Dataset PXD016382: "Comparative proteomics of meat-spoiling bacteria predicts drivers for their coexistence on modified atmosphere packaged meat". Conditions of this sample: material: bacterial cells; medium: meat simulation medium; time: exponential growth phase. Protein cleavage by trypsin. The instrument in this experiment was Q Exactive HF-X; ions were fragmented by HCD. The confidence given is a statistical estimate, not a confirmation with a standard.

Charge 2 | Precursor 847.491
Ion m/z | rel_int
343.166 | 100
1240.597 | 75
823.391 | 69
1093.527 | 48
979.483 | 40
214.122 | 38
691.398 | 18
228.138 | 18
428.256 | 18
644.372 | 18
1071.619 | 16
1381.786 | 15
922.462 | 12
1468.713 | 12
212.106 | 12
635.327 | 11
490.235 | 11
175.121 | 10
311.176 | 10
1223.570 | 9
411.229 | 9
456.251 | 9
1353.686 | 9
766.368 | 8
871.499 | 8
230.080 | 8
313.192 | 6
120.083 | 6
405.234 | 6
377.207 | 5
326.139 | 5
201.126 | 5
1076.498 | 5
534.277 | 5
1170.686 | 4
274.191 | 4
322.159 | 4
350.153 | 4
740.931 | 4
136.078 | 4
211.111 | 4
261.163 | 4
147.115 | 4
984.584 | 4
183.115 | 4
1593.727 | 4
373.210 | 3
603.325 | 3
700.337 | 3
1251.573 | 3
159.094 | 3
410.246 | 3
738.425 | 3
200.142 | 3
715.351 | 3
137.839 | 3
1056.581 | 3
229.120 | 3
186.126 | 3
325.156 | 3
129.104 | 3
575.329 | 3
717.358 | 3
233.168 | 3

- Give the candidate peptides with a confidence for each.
  VNVPNVSINLPGITEK (confidence 99%)

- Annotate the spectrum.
  129.104: y(1)-H2O; 147.115: y(1); 186.126: a(2); 214.122: b(2); 313.192: b(3); 377.207: y(3); 410.246: b(4); 644.372: y(6); 691.398: y(13)^2; 740.931: y(14)^2; 871.499: y(8); 984.584: y(9); 1071.619: y(10); 1170.686: y(11); 1381.786: y(13)

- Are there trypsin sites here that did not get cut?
  None present.

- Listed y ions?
  y1, y3, y6, y8, y9, y10, y11, y13 and y14.